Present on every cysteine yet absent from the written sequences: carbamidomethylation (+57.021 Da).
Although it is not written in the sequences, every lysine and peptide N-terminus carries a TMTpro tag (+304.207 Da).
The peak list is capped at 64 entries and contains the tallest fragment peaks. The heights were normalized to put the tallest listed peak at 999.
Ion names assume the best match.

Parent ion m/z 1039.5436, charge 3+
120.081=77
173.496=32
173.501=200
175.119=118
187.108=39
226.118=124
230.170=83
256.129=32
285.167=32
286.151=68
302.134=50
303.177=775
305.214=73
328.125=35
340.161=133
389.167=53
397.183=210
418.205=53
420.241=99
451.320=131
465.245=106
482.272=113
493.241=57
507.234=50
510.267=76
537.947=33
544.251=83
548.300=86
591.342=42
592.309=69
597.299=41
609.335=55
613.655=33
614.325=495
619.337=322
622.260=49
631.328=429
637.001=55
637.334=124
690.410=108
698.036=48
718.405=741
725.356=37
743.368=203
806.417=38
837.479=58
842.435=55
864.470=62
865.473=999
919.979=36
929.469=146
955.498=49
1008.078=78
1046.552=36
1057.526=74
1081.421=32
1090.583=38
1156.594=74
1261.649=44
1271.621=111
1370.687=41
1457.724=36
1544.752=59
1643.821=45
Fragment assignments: y1 at 175.119, y2 at 303.177, y3 at 418.205, y5 at 614.325, y6 at 743.368, y7 at 842.435, y8 at 929.469, y9 at 1057.526, y10 at 1156.594, y11 at 1271.621, y12 at 1370.687, y13 at 1457.724, y14 at 1544.752, y15 at 1643.821, b1 at 420.241, b2 at 548.300, b3 at 619.337, b4 at 718.405, b5 at 865.473, b7 at 1090.583, b9 at 1261.649, y2-H2O at 285.167, y2-NH3 at 286.151, y5-NH3 at 597.299, y6-H2O at 725.356, y17-NH3 2+ at 919.979, a3 at 591.342, a4 at 690.410, a5 at 837.479, VS internal at 187.108, PQ internal at 226.118, SVD internal at 302.134, PQN internal at 340.161, SSVD internal at 389.167, PQNG internal at 397.183, PQNGL internal at 510.267, PQNGLV internal at 609.335, immonium F at 120.081, tag ion at 305.214
Interpretation: DQAVFPQNGLVVSSVDVQSVEPVDQR [0.99]
Mods: only the fixed ones | Bond coverage: 21 of 25 | From protein: Major vault protein (Mvp, Q62667) | Residues: 624-649 | Precursor neutral mass: 3115.609 Da | Stretches of unproven order: P6-Q7, N8-G9, L10-V11, P22-V23

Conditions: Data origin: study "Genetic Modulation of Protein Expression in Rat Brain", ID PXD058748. The analysed material came from Rattus norvegicus. Protein cleavage by trypsin. Precursors were fragmented using HCD; instrument: Orbitrap Fusion.